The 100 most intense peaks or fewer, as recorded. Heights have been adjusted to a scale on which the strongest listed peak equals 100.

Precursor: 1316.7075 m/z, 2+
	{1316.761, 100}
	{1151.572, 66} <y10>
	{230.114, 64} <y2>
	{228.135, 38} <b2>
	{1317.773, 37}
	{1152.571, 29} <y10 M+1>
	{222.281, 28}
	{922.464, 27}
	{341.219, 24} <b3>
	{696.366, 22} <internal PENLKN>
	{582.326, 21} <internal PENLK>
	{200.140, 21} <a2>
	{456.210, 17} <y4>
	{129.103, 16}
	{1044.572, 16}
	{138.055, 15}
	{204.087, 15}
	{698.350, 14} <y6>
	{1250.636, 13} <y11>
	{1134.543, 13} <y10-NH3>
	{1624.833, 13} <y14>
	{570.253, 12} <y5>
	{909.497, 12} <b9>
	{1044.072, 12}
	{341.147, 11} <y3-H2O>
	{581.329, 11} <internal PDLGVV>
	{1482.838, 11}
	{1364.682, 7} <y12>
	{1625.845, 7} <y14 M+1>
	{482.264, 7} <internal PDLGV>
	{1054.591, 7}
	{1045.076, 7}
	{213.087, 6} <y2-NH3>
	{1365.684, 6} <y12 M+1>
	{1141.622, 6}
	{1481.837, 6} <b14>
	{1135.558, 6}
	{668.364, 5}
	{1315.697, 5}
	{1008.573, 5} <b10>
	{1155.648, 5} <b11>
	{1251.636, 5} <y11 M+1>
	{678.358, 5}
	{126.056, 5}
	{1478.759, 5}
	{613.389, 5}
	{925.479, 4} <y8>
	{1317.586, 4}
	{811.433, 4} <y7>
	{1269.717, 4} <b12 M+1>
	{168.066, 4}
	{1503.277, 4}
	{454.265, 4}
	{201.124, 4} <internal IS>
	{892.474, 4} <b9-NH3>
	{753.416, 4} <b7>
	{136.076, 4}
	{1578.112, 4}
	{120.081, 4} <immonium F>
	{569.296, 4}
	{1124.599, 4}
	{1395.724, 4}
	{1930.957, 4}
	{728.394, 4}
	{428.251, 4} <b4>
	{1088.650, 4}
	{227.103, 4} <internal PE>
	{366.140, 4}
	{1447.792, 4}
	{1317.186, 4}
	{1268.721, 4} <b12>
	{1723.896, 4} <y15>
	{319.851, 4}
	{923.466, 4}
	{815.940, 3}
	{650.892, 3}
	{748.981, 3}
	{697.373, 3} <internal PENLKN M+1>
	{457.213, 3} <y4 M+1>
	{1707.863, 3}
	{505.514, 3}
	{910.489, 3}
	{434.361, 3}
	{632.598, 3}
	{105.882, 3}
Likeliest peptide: NLISPDLGVVFLNVPENLKNPEPN, almost certain, 99%
Mods: none
Molecular formula: C119H190N30O37
Monoisotopic mass: 2631.3908 Da
Mass error: +3.7 ppm
Cleavages seen: 16 of 23
Protein match: Microtubule-associated protein 1B (MAP1B, P46821)
Taxon: Homo sapiens
Observed mass: 2631.400 Da
Order not shown by the fragments: N1-L2, P5-L7, G8-V9, P15-E16, P21-E22, P23-N24

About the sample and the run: The sample material stems from Homo sapiens. Recorded for this sample: material: bladder tissue; method: LC-MS/MS, Q Exactive HF. Fragmentation was done with HCD.